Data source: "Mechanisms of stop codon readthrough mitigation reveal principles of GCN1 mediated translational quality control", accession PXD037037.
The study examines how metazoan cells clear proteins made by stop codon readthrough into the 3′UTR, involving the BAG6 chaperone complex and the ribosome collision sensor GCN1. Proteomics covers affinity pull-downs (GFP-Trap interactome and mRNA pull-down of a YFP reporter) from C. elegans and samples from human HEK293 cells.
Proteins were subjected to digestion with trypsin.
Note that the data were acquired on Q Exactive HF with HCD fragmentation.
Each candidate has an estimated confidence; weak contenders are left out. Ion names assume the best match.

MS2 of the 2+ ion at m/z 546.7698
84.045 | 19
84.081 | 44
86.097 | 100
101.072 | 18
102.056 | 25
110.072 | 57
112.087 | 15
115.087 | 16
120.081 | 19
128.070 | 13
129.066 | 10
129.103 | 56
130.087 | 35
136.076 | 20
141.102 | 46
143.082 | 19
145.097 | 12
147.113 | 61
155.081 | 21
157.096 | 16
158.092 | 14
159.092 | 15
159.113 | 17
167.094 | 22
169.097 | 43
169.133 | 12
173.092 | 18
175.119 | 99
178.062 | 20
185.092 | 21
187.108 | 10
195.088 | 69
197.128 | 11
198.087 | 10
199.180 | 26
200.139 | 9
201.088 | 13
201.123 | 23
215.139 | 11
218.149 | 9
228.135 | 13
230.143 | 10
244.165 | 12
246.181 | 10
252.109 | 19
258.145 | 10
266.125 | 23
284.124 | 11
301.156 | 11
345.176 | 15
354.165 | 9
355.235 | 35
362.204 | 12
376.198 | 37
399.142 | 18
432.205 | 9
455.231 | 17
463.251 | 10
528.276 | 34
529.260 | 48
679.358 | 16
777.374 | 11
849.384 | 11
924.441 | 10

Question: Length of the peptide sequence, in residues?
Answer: Its length is 12 residues.

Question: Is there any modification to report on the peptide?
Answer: None to report.

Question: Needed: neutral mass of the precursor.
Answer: It is 1091.525 Da, since (m/z − 1.00728) × 2 gives that value.

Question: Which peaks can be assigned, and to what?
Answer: 84.081 is imm K-NH3; 120.081 is imm F; 129.103 is y1-H2O; 130.087 is y1-NH3; 141.102 is a2; 147.113 is y1; 169.097 is b2; 200.139 is y2-H2O; 201.123 is y2-NH3; 218.149 is y2; 345.176 is y4-NH3; 362.204 is y4; 463.251 is y5; 777.374 is y9; 924.441 is y10

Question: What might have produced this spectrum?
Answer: PAFGDAATGSAK [high]

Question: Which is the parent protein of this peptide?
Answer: J domain-containing protein (dnj-25, A0A486WXP9, Caenorhabditis elegans), residues 640 to 651.

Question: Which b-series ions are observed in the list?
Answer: b2.